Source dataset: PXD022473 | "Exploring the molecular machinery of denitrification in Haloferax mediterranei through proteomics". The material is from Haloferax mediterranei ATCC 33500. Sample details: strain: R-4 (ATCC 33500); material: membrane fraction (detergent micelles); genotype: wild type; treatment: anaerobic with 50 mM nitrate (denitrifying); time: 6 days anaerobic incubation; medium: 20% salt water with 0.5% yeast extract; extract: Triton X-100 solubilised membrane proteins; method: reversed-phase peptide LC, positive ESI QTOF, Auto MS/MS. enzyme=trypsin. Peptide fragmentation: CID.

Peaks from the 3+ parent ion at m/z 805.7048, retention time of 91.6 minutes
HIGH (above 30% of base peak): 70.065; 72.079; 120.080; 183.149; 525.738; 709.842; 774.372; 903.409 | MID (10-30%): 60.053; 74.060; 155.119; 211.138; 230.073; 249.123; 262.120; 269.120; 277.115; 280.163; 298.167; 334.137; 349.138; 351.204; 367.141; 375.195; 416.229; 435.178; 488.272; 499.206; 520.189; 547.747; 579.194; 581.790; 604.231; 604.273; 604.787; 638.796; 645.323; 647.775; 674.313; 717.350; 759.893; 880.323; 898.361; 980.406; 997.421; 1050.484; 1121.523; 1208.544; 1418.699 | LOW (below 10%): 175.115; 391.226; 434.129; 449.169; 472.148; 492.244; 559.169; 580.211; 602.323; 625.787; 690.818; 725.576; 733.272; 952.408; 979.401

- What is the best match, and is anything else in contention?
  FNSDDATFVPISAFEGDNIAER (99%)

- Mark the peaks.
  70.065 [immonium P], 72.079 [immonium V], 74.060 [immonium T], 120.080 [immonium F], 249.123 [int. TF], 262.120 [b2], 277.115 [int. FE], 334.137 [int. FEG], 375.195 [y3], 525.738 [y9++], 579.194 [b5], 602.323 [y5], 604.787 [y11++], 645.323 [int. PISAFE], 709.842 [y13++], 717.350 [y6], 733.272 [b7-H2O], 774.372 [y7], 898.361 [b8], 903.409 [y8], 979.401 [b9-H2O], 980.406 [b9-NH3], 997.421 [b9], 1050.484 [y9], 1121.523 [y10], 1208.544 [y11], 1418.699 [y13]

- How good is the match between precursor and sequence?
  Expected m/z 805.7082; deviation -4.2 ppm.

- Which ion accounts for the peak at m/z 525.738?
  It is y9++ at m/z 525.738: the last 9 residues (FEGDNIAER), charge 2+.